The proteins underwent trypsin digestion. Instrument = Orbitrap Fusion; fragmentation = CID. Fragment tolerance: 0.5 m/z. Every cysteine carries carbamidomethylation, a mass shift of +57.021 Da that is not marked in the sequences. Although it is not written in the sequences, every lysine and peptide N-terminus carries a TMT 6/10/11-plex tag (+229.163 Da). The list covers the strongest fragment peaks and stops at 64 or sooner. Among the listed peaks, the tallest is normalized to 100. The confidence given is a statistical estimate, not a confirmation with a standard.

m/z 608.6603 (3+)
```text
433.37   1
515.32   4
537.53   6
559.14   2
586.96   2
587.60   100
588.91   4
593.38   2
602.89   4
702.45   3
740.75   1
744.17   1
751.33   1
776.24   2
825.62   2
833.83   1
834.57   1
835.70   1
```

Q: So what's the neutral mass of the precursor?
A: 1822.959 Da, obtained as 3 × (m/z − 1.00728).

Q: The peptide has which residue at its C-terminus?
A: R (arginine).

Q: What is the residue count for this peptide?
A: The peptide has 11 residues.

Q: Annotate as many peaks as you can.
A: b_5^2 537.53, b_1 587.60, prec-H2O^3 602.89

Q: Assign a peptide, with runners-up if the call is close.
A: KQWGDCM(+15.99)VAVR
Confidence: 0.99
Could also be: none